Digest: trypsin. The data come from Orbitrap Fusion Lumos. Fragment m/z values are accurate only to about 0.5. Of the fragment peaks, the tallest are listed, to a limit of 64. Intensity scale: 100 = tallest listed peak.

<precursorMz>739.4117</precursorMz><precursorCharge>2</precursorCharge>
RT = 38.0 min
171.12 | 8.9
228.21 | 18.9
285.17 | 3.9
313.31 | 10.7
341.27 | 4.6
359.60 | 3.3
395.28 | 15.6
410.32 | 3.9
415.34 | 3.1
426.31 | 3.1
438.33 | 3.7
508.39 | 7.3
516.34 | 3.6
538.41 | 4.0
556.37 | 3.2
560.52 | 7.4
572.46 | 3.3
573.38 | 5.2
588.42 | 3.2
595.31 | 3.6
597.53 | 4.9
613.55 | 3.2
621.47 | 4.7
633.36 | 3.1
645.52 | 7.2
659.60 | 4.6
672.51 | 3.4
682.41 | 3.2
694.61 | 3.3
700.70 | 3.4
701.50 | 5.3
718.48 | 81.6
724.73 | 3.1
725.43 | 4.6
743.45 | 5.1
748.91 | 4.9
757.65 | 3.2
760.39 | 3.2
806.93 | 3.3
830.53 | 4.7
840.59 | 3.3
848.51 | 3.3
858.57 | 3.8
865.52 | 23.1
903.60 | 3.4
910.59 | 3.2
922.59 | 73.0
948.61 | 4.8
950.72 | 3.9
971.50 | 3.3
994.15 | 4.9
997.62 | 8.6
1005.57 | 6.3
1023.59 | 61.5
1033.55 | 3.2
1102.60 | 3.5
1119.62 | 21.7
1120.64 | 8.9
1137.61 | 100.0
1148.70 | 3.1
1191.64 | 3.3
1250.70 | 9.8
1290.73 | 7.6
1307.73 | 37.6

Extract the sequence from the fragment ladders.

The precursor at m/z 739.4117 with charge 2+ has a neutral mass of 1476.809 Da.

We read the y series from the C-terminus, starting from water plus a proton (19.018):
y(n) 395.28: +376.26 = an open gap
y(n) 508.39: +113.11 = L/I
y(n) 621.47: +113.08 = L/I
y(n) 718.48: +97.01 = P
y(n) 865.52: +147.04 = F
y(n) 922.59: +57.07 = G
y(n) 1023.59: +101.00 = T
y(n) 1137.61: +114.02 = N
y(n) 1250.70: +113.09 = L/I
y(n) 1307.73: +57.03 = G
Interval from the last y ion to the full peptide (MH+): 170.09 = a gap consistent with A + V, or G + L/I

b series (read from the N-terminus; start 1.007, a proton):
b2 171.12: +170.11 = a gap consistent with A + V, or G + L/I
b3 228.21: +57.09 = G
b4 341.27: +113.06 = L/I
b6 556.37: +215.10 = a gap consistent with K/Q + S, or N + T
b8 760.39: +204.02 = a gap consistent with F + G, or G + M(+15.99)

Sequence with mass gaps: [gap 170.11]GLNTGFPLL[gap 376.26]. Any L could be I.

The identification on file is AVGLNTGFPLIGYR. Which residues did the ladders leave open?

- AV: calculated 170.106, observed 170.11
- GYR: calculated 376.186, observed 376.26
Peptide mass: 1476.809 Da (calculated).

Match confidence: 99%
Peak assignments:
ion	m/z
b2	171.12
b3	228.21
a4	313.31
b4	341.27
y3	395.28
b5-NH3	438.33
y4	508.39
b6-H2O	538.41
b6	556.37
b7-H2O	595.31
y5	621.47
y6-NH3	701.50
y6	718.48
b8-NH3	743.45
b8	760.39
y7-NH3	848.51
y7	865.52
y8	922.59
y9-H2O	1005.57
y9	1023.59
y10-H2O	1119.62
y10	1137.61
y11	1250.70
y12-NH3	1290.73
y12	1307.73